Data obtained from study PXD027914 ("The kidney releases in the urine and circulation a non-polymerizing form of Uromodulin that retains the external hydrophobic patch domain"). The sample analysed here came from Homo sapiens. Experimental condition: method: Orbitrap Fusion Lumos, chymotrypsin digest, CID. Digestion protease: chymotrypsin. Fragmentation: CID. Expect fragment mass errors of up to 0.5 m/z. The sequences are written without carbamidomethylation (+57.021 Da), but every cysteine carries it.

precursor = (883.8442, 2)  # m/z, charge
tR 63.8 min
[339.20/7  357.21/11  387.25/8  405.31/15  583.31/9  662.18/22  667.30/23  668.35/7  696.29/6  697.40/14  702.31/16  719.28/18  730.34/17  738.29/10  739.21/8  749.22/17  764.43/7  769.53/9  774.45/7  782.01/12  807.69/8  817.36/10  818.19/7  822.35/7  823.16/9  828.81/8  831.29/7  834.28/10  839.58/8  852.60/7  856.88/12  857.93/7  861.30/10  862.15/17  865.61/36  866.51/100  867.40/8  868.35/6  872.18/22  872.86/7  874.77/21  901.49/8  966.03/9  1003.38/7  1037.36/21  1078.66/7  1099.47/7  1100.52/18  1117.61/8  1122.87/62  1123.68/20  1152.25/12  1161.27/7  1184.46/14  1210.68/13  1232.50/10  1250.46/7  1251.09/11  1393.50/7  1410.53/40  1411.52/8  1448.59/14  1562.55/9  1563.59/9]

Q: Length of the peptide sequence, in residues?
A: 15 residues.

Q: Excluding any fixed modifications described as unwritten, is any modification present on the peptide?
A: Yes, it carries oxidation on M6.

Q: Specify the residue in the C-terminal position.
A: Tryptophan [W].

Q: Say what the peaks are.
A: y_12 at 1410.53; y_9 at 1037.36; p-H2O++ at 874.77; b_10-NH3 at 1100.52; b_6 at 730.34; a_6 at 702.31; b_13 at 1448.59; y_10 at 1184.46; b_3 at 357.21; y_7-H2O at 861.30; b_11 at 1232.50; b_14 isotope at 1563.59; b_14 at 1562.55; b_5 at 583.31; y_12 isotope at 1411.52; b_10 at 1117.61; y_6 at 764.43; b_3-H2O at 339.20; y_12-NH3 at 1393.50; b_9 at 1003.38; b_10-H2O at 1099.47

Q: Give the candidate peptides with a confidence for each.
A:
* ELNPEM(+15.99)GTDNDSENW - secure, 99%